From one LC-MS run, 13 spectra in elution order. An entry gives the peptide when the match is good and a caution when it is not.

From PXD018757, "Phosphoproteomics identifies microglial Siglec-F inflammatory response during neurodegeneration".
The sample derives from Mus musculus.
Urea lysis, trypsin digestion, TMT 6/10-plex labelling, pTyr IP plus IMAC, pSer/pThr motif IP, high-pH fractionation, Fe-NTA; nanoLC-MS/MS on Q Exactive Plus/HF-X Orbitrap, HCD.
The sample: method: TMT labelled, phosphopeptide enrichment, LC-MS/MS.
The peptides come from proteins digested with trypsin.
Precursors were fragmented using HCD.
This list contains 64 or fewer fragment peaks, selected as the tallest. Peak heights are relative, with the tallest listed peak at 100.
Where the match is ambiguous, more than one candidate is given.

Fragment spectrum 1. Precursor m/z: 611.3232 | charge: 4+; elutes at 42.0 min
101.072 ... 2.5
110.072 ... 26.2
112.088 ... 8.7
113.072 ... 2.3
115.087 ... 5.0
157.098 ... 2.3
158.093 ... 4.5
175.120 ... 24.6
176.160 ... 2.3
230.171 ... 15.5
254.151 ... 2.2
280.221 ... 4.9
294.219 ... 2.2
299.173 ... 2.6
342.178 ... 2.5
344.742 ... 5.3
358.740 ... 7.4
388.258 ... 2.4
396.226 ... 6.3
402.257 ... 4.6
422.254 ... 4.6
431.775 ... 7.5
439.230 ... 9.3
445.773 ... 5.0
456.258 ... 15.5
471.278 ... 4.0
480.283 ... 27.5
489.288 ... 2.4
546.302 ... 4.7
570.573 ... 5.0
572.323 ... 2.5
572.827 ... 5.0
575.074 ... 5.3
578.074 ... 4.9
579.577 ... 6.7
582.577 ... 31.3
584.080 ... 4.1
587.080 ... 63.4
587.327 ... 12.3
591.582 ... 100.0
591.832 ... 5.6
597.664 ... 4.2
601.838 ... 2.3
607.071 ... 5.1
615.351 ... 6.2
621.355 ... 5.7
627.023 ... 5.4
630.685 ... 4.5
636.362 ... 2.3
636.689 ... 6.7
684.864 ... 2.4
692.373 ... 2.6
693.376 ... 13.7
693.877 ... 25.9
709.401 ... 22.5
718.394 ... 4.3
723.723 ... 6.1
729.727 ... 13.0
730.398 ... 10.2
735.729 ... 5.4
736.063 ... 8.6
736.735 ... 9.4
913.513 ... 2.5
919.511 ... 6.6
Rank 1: (+229.16)-K(+229.16)ESSS(+79.97)PSHQARPGVPPSR
Confidence: 0.95
Fragment matches: 101.072 (immonium Q); 110.072 (immonium H); 112.088 (immonium R-NH3); 158.093 (y1-NH3); 175.120 (y1); 230.171 (cleaved tag); 254.151 (internal PGV); 294.219 (b1^2+); 342.178 (y3-NH3); 358.740 (b2^2+); 402.257 (b3^2+); 439.230 (y4-NH3); 445.773 (b4^2+); 456.258 (y4); 480.283 (b5-H3PO4^2+); 572.323 (b7-H3PO4^2+); 607.071 (parent-NH3^4+); 684.864 (y13-NH3^2+); 692.373 (y7-NH3); 693.376 (y13^2+); 709.401 (y7); 919.511 (y9-NH3)

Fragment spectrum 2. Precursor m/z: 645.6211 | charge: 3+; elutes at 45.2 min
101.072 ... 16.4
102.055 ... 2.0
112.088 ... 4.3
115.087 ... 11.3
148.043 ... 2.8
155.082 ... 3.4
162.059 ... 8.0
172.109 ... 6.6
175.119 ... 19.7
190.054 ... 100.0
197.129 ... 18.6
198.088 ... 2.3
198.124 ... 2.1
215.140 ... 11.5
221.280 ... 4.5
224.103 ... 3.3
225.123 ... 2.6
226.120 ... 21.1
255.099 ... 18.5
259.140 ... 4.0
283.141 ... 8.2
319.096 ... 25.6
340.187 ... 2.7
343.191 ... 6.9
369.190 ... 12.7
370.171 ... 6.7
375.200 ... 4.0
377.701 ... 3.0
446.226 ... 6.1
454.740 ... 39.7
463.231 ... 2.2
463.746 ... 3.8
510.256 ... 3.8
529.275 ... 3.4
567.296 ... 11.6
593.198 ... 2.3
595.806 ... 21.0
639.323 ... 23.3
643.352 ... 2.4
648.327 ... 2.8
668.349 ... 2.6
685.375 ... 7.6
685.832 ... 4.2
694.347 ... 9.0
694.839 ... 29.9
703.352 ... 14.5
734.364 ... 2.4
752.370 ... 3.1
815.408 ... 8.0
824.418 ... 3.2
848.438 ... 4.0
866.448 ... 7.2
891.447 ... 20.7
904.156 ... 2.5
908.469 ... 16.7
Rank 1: (+42.01)-M(+15.99)EIQSGPQPGS(+79.97)PGRAER
Confidence: 0.99
Fragment matches: 101.072 (immonium Q); 102.055 (immonium E); 112.088 (immonium R-NH3); 155.082 (internal GP); 162.059 (a1); 175.119 (y1); 190.054 (b1); 198.124 (internal PQ-CO); 226.120 (internal PQ); 255.099 (b2-CH4SO); 283.141 (internal GPQ); 319.096 (b2); 343.191 (y6^2+); 370.171 (internal QSGP); 375.200 (y3); 377.701 (y7-H3PO4^2+); 454.740 (y9-H3PO4^2+); 567.296 (y11-H3PO4^2+); 595.806 (y12-H3PO4^2+); 639.323 (y13-H3PO4^2+); 668.349 (y6-NH3); 685.375 (y6); 703.352 (y14-H3PO4^2+); 824.418 (y16-H3PO4^2+); 908.469 (y9-H3PO4)

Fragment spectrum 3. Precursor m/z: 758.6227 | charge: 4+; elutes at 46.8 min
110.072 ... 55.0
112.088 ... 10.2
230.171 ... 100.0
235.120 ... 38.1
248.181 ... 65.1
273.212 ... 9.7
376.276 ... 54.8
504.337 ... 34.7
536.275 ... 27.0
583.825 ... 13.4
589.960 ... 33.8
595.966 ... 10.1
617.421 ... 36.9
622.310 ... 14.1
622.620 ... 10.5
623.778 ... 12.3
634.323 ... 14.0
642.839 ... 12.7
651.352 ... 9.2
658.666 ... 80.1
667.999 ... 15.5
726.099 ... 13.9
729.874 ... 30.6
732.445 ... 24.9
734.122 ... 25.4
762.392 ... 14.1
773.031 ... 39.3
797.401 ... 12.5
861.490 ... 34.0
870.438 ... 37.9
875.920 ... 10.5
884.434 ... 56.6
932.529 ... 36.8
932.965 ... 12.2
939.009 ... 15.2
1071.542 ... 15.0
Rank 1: (+229.16)-RTQSS(+79.97)GQDGRPQEEPHAEDLQK(+229.16)
Confidence: 0.35
Also possible: (+229.16)-RTQS(+79.97)SGQDGRPQEEPHAEDLQK(+229.16) (0.30); (+229.16)-RT(+79.97)QSSGQDGRPQEEPHAEDLQK(+229.16) (0.20)
Same sequence; the site is what is uncertain.
Fragment matches for the leading candidate: 110.072 (immonium H); 112.088 (immonium R-NH3); 230.171 (cleaved tag); 235.120 (internal PH); 376.276 (y1); 504.337 (y2); 536.275 (b8-H3PO4^2+); 583.825 (y8^2+); 617.421 (y3); 622.620 (b14^3+); 642.839 (b10-H3PO4^2+); 732.445 (y4); 861.490 (y5); 884.434 (b14-H3PO4^2+); 932.529 (y6); 932.965 (b15-H3PO4^2+); 1071.542 (b8-H3PO4)

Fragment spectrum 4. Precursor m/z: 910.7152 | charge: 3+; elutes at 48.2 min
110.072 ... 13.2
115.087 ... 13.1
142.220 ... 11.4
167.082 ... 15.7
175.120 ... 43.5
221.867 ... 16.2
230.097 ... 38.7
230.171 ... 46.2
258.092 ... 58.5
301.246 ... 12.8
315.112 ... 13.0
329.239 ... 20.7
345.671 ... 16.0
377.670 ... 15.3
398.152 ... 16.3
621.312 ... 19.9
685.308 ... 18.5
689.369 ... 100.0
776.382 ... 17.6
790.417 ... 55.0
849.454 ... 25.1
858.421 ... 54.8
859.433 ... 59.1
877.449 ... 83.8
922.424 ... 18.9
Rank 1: (+229.16)-VSTGDTSPC(+57.02)GTEDSSPAS(+79.97)PM(+15.99)HER
Confidence: 0.90
Fragment matches: 110.072 (immonium H); 175.120 (y1); 230.097 (internal PC(+57.02)-CO); 230.171 (cleaved tag); 258.092 (internal PC(+57.02)); 301.246 (a1); 315.112 (internal PC(+57.02)G); 329.239 (b1); 377.670 (y6-H3PO4^2+); 621.312 (y5-CH4SO); 685.308 (y5); 689.369 (b5); 790.417 (b6); 849.454 (a7); 859.433 (b7-H2O); 877.449 (b7); 922.424 (y8-H3PO4)

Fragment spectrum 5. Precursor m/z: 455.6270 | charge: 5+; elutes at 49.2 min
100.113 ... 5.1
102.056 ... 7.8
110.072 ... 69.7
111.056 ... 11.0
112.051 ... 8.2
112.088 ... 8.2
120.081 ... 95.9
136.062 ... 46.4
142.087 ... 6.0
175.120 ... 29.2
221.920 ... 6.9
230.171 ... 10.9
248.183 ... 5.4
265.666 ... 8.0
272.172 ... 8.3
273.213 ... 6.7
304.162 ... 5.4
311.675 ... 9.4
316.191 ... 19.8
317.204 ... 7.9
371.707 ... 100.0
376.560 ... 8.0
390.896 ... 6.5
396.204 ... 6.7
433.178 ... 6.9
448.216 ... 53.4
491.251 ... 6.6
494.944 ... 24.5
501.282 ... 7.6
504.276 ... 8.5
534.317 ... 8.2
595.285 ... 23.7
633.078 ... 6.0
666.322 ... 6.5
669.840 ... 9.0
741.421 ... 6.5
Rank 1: (+229.16)-SGRET(+79.97)PPPRPSHAFGSER
Confidence: 0.95
Fragment matches: 102.056 (immonium E); 110.072 (immonium H); 112.088 (immonium R-NH3); 120.081 (immonium F); 175.120 (y1); 230.171 (cleaved tag); 265.666 (b3^2+); 304.162 (y2); 317.204 (b1); 371.707 (b5-H3PO4^2+); 448.216 (y4); 491.251 (b11^3+); 595.285 (y5); 666.322 (y6)

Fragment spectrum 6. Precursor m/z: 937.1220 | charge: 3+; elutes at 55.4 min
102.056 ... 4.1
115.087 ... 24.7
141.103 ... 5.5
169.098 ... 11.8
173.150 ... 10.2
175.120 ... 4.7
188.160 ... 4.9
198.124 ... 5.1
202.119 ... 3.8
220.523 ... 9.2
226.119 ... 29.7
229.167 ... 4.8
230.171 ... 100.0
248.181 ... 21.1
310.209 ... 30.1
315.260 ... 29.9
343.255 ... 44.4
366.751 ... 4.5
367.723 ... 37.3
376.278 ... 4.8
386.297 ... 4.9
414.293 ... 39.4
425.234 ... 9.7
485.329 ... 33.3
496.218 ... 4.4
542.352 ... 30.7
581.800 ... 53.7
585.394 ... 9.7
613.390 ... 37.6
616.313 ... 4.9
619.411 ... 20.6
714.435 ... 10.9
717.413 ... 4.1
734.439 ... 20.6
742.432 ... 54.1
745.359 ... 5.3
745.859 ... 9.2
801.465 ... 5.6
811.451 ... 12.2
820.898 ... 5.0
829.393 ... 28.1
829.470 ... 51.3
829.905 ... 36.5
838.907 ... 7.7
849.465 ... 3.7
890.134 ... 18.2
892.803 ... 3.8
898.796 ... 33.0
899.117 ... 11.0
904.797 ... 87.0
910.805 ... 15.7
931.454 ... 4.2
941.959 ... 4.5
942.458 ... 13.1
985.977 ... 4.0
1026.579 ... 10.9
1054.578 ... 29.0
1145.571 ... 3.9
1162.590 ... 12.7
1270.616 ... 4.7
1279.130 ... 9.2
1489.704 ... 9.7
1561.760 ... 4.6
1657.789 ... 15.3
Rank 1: (+229.16)-LAAGAESPQPASGNS(+79.97)PSEDDRSK(+229.16)
Confidence: 0.95
Fragment matches: 102.056 (immonium E); 141.103 (internal PA-CO); 169.098 (internal PA); 198.124 (internal PQ-CO); 226.119 (internal PQ); 230.171 (cleaved tag); 310.209 (y3^2+); 315.260 (a1); 343.255 (b1); 367.723 (y4^2+); 376.278 (y1); 386.297 (a2); 414.293 (b2); 425.234 (y5^2+); 485.329 (b3); 542.352 (b4); 581.800 (y8^2+); 585.394 (a5); 613.390 (b5); 616.313 (y9-H3PO4^2+); 619.411 (y3); 714.435 (a6); 717.413 (y4-NH3); 734.439 (y4); 742.432 (b6); 745.359 (y12-H3PO4^2+); 745.859 (y12-H3PO4^2+ isotope); 801.465 (a7); 811.451 (b7-H2O); 829.470 (b7); 849.465 (y5); 931.454 (parent-NH3^3+); 941.959 (y16-H3PO4^2+); 1026.579 (a9); 1054.578 (b9); 1145.571 (y8-NH3); 1162.590 (y8); 1489.704 (y12-H3PO4); 1657.789 (y14-H3PO4)

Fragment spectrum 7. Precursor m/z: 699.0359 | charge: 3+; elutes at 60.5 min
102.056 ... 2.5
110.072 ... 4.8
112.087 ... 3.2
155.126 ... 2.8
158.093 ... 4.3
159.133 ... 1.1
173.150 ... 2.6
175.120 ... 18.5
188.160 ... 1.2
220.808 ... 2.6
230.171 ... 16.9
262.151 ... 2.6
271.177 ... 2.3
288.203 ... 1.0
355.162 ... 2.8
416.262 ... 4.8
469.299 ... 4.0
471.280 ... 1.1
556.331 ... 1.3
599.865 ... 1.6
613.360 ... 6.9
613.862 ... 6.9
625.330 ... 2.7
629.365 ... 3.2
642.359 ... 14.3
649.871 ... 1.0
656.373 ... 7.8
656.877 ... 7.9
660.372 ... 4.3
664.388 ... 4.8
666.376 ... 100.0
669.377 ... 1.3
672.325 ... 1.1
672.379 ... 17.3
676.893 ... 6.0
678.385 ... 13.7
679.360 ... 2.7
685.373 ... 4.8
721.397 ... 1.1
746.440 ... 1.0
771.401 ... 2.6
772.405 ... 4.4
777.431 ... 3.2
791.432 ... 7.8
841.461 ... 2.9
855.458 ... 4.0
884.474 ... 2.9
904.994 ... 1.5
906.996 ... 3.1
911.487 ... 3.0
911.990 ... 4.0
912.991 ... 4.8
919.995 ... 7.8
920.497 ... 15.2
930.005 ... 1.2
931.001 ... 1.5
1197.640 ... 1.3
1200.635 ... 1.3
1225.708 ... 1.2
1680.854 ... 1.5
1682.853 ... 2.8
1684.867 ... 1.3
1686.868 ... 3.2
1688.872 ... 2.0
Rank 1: (+42.01)-S(+79.97)K(+229.16)SESPK(+229.16)EPEQLR
Confidence: 0.65
Also possible: (+42.01)-SK(+229.16)S(+79.97)ESPK(+229.16)EPEQLR (0.30)
Same sequence; the site is what is uncertain.
Fragment matches for the leading candidate: 102.056 (immonium E); 112.087 (immonium R-NH3); 158.093 (y1-NH3); 175.120 (y1); 230.171 (cleaved tag); 271.177 (y2-NH3); 288.203 (y2); 355.162 (internal PEQ); 416.262 (y3); 469.299 (b2-H3PO4); 556.331 (b3-H3PO4); 613.360 (y8^2+); 613.862 (b7-H3PO4^2+); 625.330 (y5-NH3); 629.365 (y12^3+); 642.359 (y5); 656.877 (y9^2+); 666.376 (parent-H3PO4^3+); 678.385 (b8-H3PO4^2+); 685.373 (b4-H3PO4); 721.397 (y10^2+); 771.401 (y6); 772.405 (b5-H3PO4); 791.432 (b10-H3PO4^2+); 855.458 (b11-H3PO4^2+); 1225.708 (y8)

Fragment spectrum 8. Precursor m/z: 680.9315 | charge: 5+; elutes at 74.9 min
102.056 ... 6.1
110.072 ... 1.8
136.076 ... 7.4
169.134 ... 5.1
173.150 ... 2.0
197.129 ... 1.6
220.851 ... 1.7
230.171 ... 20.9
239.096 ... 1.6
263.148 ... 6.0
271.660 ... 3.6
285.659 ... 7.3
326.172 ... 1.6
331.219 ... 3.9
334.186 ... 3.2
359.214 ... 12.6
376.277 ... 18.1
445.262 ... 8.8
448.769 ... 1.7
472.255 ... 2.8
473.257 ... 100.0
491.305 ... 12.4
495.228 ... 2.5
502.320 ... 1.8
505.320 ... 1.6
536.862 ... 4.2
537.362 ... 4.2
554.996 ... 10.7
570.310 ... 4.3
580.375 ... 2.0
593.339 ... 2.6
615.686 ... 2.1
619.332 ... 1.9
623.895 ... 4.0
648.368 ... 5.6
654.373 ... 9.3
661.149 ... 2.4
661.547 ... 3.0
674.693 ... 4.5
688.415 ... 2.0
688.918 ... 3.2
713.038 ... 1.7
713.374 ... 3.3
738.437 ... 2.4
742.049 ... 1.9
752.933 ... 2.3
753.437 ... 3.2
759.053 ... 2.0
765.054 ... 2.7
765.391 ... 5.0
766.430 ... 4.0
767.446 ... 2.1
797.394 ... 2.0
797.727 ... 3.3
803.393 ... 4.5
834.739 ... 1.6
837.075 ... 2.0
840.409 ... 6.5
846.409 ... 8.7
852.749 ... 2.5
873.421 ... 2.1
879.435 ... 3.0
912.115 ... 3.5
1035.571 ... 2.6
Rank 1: (+229.16)-ENPPVEDS(+79.97)SDEDDK(+229.16)RNPGNLYDK(+229.16)
Confidence: 0.50
Also possible: (+229.16)-ENPPVEDSS(+79.97)DEDDK(+229.16)RNPGNLYDK(+229.16) (0.50)
Same sequence; the site is what is uncertain.
Fragment matches for the leading candidate: 102.056 (immonium E); 136.076 (immonium Y); 169.134 (internal PV-CO); 197.129 (internal PV); 230.171 (cleaved tag); 326.172 (internal PVE); 331.219 (a1); 359.214 (b1); 376.277 (y1); 445.262 (a2); 473.257 (b2); 491.305 (y2); 554.996 (y10^3+); 570.310 (b3); 593.339 (y11^3+); 654.373 (y3); 674.693 (y13^3+); 713.038 (y14^3+); 713.374 (y14^3+ isotope); 738.437 (a5); 742.049 (y15^3+); 766.430 (b5); 767.446 (y4); 1035.571 (y7)

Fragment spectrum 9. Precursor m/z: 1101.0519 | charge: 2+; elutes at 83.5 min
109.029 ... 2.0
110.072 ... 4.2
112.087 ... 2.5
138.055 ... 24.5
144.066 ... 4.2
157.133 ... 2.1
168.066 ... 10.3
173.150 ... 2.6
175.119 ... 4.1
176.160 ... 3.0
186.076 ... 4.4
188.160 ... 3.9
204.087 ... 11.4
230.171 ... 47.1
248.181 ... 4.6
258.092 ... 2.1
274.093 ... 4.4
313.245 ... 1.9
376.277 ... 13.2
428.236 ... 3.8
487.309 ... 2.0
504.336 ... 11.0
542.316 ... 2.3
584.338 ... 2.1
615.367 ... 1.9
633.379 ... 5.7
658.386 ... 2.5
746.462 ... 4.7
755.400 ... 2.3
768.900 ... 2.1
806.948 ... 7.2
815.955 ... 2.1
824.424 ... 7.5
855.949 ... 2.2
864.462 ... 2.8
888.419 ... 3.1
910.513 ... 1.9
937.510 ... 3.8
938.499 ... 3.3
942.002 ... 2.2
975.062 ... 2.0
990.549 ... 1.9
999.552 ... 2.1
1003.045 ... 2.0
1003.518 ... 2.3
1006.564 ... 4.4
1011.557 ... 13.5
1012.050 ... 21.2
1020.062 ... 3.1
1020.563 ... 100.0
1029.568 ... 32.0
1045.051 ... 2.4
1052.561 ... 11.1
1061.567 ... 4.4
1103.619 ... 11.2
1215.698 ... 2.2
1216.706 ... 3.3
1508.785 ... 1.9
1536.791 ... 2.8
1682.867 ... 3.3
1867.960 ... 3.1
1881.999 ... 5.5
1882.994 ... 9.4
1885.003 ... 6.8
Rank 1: (+229.16)-M(+15.99)DRGNS(+79.97)LPC(+57.02)VLEQK(+229.16)
Confidence: 0.90
Fragment matches: 112.087 (immonium R-NH3); 230.171 (cleaved tag); 376.277 (y1); 428.236 (b2-CH4SO); 487.309 (y2-NH3); 504.336 (y2); 584.338 (b3-CH4SO); 615.367 (y3-H2O); 633.379 (y3); 746.462 (y4); 755.400 (b5-CH4SO); 888.419 (b6-H3PO4); 1215.698 (y8); 1216.706 (y8 isotope)

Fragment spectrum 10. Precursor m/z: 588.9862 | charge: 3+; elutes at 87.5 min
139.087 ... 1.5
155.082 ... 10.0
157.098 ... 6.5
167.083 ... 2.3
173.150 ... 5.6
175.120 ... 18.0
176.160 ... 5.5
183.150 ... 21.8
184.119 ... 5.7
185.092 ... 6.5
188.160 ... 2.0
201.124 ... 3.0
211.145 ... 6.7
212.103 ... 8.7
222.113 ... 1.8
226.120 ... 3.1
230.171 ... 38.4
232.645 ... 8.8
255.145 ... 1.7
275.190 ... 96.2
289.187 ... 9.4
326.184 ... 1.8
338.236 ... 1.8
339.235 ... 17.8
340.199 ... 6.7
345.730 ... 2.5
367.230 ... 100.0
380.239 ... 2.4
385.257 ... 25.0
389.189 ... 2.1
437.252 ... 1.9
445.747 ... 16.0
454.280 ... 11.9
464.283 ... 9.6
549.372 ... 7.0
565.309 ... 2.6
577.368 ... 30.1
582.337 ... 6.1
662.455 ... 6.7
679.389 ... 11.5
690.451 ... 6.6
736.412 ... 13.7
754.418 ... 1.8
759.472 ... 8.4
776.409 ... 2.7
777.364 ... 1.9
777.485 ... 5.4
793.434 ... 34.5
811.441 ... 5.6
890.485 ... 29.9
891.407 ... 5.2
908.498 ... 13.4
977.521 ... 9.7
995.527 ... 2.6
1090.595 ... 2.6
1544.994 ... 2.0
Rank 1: (+229.16)-HPLLSPGGPQS(+79.97)PLR
Confidence: 0.99
Fragment matches: 155.082 (internal PG); 157.098 (internal SP-CO); 167.083 (internal SP-H2O); 175.120 (y1); 183.150 (internal PL-CO); 184.119 (b1^2+); 185.092 (internal SP); 201.124 (internal LS); 211.145 (internal PL); 212.103 (internal PGG); 226.120 (internal PQ); 230.171 (cleaved tag); 232.645 (b2^2+); 289.187 (b3^2+); 339.235 (a1); 340.199 (y6-H3PO4^2+); 345.730 (b4^2+); 367.230 (b1); 380.239 (b5-H2O^2+); 385.257 (y3); 389.189 (y6^2+); 445.747 (y9-H3PO4^2+); 454.280 (y4-H3PO4); 464.283 (b2); 549.372 (a3); 577.368 (b3); 582.337 (y5-H3PO4); 662.455 (a4); 679.389 (y6-H3PO4); 690.451 (b4); 736.412 (y7-H3PO4); 759.472 (b5-H2O); 777.364 (y6); 777.485 (b5); 793.434 (y8-H3PO4); 890.485 (y9-H3PO4); 891.407 (y8); 977.521 (y10-H3PO4); 1090.595 (y11-H3PO4)

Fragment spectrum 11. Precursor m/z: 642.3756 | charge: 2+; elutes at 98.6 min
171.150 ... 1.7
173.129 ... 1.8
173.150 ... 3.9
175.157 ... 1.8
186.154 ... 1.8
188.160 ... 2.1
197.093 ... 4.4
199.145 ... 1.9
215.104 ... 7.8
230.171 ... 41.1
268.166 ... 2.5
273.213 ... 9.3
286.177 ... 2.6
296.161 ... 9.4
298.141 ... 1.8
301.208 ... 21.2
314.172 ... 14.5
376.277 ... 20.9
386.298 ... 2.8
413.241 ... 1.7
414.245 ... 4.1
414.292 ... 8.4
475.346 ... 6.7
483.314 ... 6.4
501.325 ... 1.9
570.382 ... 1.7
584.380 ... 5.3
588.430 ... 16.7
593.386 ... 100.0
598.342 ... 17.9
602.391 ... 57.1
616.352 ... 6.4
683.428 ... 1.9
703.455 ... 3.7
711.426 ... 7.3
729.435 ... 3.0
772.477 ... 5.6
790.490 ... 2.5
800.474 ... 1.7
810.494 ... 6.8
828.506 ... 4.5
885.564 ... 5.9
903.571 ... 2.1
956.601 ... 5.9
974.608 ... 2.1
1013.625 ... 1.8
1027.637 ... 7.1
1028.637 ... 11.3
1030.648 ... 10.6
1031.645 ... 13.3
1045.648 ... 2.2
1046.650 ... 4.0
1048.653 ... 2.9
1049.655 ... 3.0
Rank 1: (+229.16)-ALS(+79.97)DLVK(+229.16)
Confidence: 0.99
Fragment matches: 230.171 (cleaved tag); 273.213 (a1); 301.208 (b1); 376.277 (y1); 386.298 (a2); 414.292 (b2); 475.346 (y2); 483.314 (b3-H3PO4); 588.430 (y3); 593.386 (parent-H3PO4^2+); 598.342 (b4-H3PO4); 703.455 (y4); 711.426 (b5-H3PO4); 772.477 (y5-H3PO4); 810.494 (b6-H3PO4); 885.564 (y6-H3PO4)

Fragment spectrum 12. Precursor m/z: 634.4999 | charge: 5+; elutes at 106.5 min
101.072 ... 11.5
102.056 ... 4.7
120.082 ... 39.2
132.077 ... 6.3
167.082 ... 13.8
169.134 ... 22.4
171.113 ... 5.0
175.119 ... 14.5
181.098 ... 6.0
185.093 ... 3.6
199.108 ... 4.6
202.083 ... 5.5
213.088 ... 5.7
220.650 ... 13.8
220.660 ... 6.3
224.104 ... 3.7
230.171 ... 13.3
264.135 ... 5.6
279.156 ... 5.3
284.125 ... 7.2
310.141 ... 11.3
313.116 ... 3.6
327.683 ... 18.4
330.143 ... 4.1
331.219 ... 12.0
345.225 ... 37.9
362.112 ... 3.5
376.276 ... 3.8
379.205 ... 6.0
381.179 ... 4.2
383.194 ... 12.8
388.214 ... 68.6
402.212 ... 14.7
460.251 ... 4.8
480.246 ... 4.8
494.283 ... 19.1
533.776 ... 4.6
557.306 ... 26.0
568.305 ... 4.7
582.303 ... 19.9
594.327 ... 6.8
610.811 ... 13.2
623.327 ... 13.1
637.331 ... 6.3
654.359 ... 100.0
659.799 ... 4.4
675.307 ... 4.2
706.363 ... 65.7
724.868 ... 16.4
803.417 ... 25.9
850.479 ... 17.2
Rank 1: (+229.16)-TYET(+79.97)PPPS(+79.97)PGLDPTFSNQPVPPDAVR
Confidence: 0.80
Also possible: (+229.16)-TYET(+79.97)PPPSPGLDPTFS(+79.97)NQPVPPDAVR (0.05)
Same sequence; the site is what is uncertain.
Fragment matches for the leading candidate: 101.072 (immonium Q); 102.056 (immonium E); 120.082 (immonium F); 171.113 (internal GL); 175.119 (y1); 181.098 (internal PT-H2O); 185.093 (internal DP-CO); 199.108 (internal PT); 202.083 (internal SN); 213.088 (internal DP); 230.171 (cleaved tag); 279.156 (y5^2+); 284.125 (internal PDA); 310.141 (internal PPD); 327.683 (y6^2+); 330.143 (internal SNQ); 331.219 (b1); 345.225 (y3); 362.112 (internal PPS(+79.97)); 381.179 (internal PPDA); 383.194 (internal PGLD); 460.251 (y4); 480.246 (internal PGLDP); 494.283 (b2); 557.306 (y5); 623.327 (b3); 637.331 (y6-NH3); 654.359 (y6); 675.307 (internal PTFSNQ); 706.363 (b4-H3PO4); 803.417 (b5-H3PO4); 850.479 (y8)

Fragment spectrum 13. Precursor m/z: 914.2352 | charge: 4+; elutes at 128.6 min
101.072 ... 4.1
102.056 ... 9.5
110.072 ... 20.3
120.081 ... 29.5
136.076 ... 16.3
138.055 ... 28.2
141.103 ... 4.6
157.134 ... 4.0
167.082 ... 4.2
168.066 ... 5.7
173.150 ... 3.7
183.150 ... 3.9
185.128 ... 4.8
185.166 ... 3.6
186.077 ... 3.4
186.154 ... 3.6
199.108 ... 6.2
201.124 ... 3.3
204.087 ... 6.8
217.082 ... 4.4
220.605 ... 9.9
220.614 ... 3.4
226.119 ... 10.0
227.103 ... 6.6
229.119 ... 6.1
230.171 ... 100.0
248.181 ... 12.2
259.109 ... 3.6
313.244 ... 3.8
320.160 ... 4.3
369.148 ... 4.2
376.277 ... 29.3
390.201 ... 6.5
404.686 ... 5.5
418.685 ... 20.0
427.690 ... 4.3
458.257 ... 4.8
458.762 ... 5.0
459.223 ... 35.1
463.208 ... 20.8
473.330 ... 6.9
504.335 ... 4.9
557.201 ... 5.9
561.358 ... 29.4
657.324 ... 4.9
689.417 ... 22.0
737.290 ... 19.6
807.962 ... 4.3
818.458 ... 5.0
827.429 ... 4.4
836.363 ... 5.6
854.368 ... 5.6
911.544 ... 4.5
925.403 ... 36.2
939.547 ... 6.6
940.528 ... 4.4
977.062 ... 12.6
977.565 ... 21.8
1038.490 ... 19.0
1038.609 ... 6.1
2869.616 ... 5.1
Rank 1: (+229.16)-C(+57.02)S(+79.97)PTVALVEFSSNPQLK(+229.16)NEVPEQGQK(+229.16)
Confidence: 0.99
Fragment matches: 101.072 (immonium Q); 102.056 (immonium E); 120.081 (immonium F); 157.134 (internal AL-CO); 185.128 (internal AL); 199.108 (internal PT); 201.124 (internal TV); 226.119 (internal PQ); 227.103 (internal PE); 229.119 (internal VE); 230.171 (cleaved tag); 376.277 (y1); 390.201 (b1); 458.257 (y6^2+); 458.762 (y6^2+ isotope); 459.223 (b2-H3PO4); 504.335 (y2); 557.201 (b2); 561.358 (y3); 657.324 (b4-H3PO4); 689.417 (y4); 737.290 (b4-H2O); 807.962 (y10^2+); 818.458 (y5); 827.429 (b6-H3PO4); 836.363 (b5-H2O); 854.368 (b5); 925.403 (b6); 939.547 (internal PQLK(+229.16)NE); 977.062 (y13^2+); 977.565 (y13^2+ isotope); 1038.490 (b7)